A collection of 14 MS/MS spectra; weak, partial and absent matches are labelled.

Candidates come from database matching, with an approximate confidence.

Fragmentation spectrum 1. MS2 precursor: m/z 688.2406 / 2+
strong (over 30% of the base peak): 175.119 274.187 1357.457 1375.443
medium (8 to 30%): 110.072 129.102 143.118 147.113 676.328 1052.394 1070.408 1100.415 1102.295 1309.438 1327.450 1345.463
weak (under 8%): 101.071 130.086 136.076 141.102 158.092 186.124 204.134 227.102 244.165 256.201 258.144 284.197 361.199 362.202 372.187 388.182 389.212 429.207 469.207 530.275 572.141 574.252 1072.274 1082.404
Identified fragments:
175.119 y1
274.187 y2
389.212 y3
676.328 y6
1100.415 y10
1102.295 b10
158.092 y1-NH3
372.187 y3-NH3
1082.404 y10-H2O
Possible peptides:
1. C[+57.0215]DSSPDSAEDVR and a calcium ion in place of two protons (+37.947 Da), position not fixed by the fragments | 40%
2. other | 60%

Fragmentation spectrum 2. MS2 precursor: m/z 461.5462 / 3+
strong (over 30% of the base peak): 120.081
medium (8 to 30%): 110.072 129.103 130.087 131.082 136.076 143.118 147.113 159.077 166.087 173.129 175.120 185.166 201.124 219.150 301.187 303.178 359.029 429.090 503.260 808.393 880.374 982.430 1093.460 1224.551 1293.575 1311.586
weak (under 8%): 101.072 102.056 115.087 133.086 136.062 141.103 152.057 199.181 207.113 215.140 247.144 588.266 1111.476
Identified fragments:
175.120 y1
303.178 y2
503.260 y4
982.430 y9
1111.476 y10
1224.551 y11
1311.586 y12
159.077 b2
880.374 b9
1093.460 y10-H2O
1293.575 y12-H2O
131.082 a2
101.072 imm Q
102.056 imm E
Possible peptides:
1. ASLEAAIADAEQR + a calcium ion in place of two protons (+37.947 Da) (site open) | 90%

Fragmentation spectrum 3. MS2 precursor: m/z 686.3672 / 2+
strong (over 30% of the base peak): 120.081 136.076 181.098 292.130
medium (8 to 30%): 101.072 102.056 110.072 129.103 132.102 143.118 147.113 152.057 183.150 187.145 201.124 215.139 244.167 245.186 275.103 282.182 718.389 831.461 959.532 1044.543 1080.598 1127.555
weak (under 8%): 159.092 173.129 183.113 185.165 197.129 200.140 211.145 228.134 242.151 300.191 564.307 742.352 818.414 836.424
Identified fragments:
132.102 y1
245.186 y2
1080.598 y10
292.130 b2
742.352 b6
1127.555 b10
275.103 b2-NH3
101.072 imm Q
102.056 imm E
110.072 imm H
136.076 imm Y
Possible peptides:
1. YQEALHLGSQLL | 70%
2. other | 30%

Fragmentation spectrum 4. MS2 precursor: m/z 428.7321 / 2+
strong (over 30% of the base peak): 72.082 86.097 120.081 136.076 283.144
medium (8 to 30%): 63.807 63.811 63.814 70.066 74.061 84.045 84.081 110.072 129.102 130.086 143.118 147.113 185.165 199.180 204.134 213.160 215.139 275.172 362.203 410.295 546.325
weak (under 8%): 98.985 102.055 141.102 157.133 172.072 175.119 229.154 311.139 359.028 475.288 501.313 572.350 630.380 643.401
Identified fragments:
147.113 y1
362.203 y3
475.288 y4
546.325 y5
311.139 b2
129.102 y1-H2O
130.086 y1-NH3
283.144 a2
84.045 imm Q-NH3
84.081 imm K-NH3
86.097 imm L/I
120.081 imm F
136.076 imm Y
Possible peptides:
1. FYALQSK | 65%
2. other | 35%

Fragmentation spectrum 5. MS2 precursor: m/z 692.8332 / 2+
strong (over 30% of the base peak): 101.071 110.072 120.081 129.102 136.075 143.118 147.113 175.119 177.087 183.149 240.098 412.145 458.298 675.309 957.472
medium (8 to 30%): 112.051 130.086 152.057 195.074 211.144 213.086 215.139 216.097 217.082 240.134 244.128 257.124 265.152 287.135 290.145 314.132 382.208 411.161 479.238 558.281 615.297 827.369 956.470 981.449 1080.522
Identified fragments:
177.087 y2
558.281 y6
615.297 b5
827.369 b7
981.449 b9
1080.522 b10
287.135 y3-H2O
240.134 b2-H2O
101.071 imm Q
Possible peptides:
1. EKLEDPDPGVQSA | 85%
2. other | 15%
Modified residues: none; Elemental formula: C58H93N15O24; Bond coverage: 5 of 12; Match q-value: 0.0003

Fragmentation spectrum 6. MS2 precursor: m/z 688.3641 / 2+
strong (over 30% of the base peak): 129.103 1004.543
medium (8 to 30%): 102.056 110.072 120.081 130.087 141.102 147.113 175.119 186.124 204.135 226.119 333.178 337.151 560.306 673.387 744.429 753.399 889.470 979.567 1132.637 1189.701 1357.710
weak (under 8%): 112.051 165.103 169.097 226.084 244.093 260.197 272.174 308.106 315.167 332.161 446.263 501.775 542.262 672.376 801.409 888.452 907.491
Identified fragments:
147.113 y1
333.178 y2
446.263 y3
560.306 y4
673.387 y5
744.429 y6
907.491 y7
1004.543 y8
1132.637 y9
244.093 b2
129.103 y1-H2O
130.087 y1-NH3
315.167 y2-H2O
226.084 b2-H2O
102.056 a1
332.161 PYA internal
672.376 PYALNL internal
Possible peptides:
1. ENKPYALNLE[+57.0215]K | 75%
2. other | 25%

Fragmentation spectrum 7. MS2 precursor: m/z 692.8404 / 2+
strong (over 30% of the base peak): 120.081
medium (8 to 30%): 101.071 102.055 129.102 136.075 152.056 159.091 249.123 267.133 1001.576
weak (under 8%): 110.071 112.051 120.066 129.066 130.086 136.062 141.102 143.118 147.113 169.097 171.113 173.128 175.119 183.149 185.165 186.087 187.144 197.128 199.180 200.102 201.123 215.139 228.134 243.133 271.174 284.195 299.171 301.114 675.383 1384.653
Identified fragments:
120.066 y1
267.133 y2
186.087 b2
301.114 b3
102.055 y1-H2O
249.123 y2-H2O
101.071 AG-CO internal
129.066 AG internal
143.118 GL-CO internal
171.113 GL internal
200.102 AAG internal
228.134 AGV internal
299.171 AAGV internal
120.081 imm F
Possible peptides:
1. ANDTTFGLAAGVFT | 65%
2. other | 35%

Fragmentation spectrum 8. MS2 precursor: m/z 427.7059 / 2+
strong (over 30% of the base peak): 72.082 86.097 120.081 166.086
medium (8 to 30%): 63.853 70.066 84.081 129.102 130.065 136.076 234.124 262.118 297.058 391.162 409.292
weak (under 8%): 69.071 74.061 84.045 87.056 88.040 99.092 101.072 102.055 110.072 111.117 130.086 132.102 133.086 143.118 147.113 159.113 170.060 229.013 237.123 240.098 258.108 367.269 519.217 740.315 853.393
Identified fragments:
166.086 y1
237.123 y2
262.118 b2
391.162 b3
519.217 b4
87.056 a1
234.124 a2
240.098 EQ-H2O internal
258.108 EQ internal
72.082 imm V
84.045 imm E-H2O
101.072 imm Q
102.055 imm E
120.081 imm F
Possible peptides:
1. NFEQVAF | 95%
Modified residues: none; Elemental formula: C40H55N9O12; Bond coverage: 5 of 6; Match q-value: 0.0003

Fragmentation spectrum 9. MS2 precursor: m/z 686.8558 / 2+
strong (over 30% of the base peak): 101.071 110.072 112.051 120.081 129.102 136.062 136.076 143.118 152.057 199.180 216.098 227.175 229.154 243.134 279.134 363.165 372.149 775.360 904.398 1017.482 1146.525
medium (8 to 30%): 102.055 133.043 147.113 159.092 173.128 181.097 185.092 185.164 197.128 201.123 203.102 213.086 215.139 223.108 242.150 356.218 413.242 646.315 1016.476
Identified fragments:
646.315 y5
775.360 y6
904.398 y7
1017.482 y8
1146.525 y9
227.175 b2
356.218 b3
199.180 a2
102.055 imm E
Possible peptides:
1. ILELEEENDRL | 90%
Modified residues: none; Elemental formula: C58H97N15O23; Bond coverage: 5 of 10; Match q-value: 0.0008

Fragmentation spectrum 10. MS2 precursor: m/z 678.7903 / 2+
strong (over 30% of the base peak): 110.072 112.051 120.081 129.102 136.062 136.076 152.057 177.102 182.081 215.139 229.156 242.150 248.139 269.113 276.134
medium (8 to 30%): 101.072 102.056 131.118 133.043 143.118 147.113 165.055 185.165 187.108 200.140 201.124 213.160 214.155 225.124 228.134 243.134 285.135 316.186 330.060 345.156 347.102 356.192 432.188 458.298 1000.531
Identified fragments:
182.081 y1
269.113 y2
242.150 b2
356.192 b3
225.124 b2-NH3
214.155 a2
347.102 C[+57.0215]AD internal
101.072 imm Q
133.043 imm C(cam)
136.076 imm Y
Possible peptides:
1. LQNLDGTC[+57.0215]ADSY | 80%
2. other | 20%

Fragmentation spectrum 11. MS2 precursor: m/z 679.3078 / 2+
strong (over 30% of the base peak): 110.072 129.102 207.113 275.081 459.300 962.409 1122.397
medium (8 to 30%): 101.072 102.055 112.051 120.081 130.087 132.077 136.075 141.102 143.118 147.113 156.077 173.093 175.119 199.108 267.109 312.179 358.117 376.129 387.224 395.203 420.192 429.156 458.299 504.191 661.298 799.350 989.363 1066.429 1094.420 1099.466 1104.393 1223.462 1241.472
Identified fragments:
175.119 y1
312.179 y2
799.350 y6
962.409 y7
1099.466 y8
395.203 b4
102.055 imm E
110.072 imm H
136.075 imm Y
Possible peptides:
1. SAVHYGDWEHR as its M+1 isotope | 99%
Modified residues: none; Elemental formula: C60H81N19O18; Bond coverage: 5 of 10; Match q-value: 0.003

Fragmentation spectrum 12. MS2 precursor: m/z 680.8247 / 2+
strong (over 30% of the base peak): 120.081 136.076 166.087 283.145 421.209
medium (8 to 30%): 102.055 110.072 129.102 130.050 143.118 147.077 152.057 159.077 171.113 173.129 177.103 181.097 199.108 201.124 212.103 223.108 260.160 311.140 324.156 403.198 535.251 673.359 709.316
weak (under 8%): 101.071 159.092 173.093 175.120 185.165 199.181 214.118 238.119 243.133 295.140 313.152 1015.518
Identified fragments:
166.087 y1
223.108 y2
324.156 y3
421.209 y4
535.251 y5
311.140 b2
403.198 y4-H2O
709.316 b6-H2O
283.145 a2
159.077 TG internal
171.113 PT-CO internal
173.129 SI-CO internal
181.097 PT-H2O internal
199.108 PT internal
201.124 SI internal
212.103 NP internal
214.118 VN internal
295.140 NPT-H2O internal
313.152 NPT internal
120.081 imm F
136.076 imm Y
Possible peptides:
1. FYTDSIVNPTGF | 99%
Modified residues: none; Elemental formula: C64H89N13O20; Bond coverage: 6 of 11; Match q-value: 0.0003

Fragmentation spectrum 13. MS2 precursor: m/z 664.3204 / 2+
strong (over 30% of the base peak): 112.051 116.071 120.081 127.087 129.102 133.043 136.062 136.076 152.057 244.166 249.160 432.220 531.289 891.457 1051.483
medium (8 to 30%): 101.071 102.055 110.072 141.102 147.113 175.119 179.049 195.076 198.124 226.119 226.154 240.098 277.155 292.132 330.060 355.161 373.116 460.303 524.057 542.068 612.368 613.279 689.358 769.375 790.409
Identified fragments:
175.119 y1
531.289 y4
689.358 y6
790.409 y7
891.457 y8
1051.483 y9
277.155 b2
249.160 a2
101.071 imm Q
133.043 imm C(cam)
136.076 imm Y
Possible peptides:
1. YIC[+57.0215]TTSAIQN[+0.9840]R | 65%
2. YIC[+57.0215]TTSAIQ[+0.9840]NR | 30%

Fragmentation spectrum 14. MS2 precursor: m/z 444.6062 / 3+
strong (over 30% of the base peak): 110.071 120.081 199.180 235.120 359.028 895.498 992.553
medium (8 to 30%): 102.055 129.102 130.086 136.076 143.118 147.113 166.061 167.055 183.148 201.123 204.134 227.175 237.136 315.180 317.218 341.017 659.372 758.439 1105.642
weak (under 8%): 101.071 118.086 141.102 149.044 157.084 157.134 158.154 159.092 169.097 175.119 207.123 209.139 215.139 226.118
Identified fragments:
147.113 y1
659.372 y5
758.439 y6
895.498 y7
992.553 y8
1105.642 y9
227.175 b2
129.102 y1-H2O
130.086 y1-NH3
199.180 a2
207.123 PH-CO internal
209.139 HV-CO internal
235.120 PH internal
237.136 HV internal
101.071 imm Q
110.071 imm H
Possible peptides:
1. LILPHVD[+57.0215]VQLK | 40%
2. other | 60%

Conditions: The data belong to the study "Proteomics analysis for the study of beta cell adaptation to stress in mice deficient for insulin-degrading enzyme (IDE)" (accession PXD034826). The sample was sourced from Mus musculus. The protease here was trypsin. Acquisition instrument: timsTOF. Where isotope peaks gave a fragment's charge, it was converted to its singly charged m/z.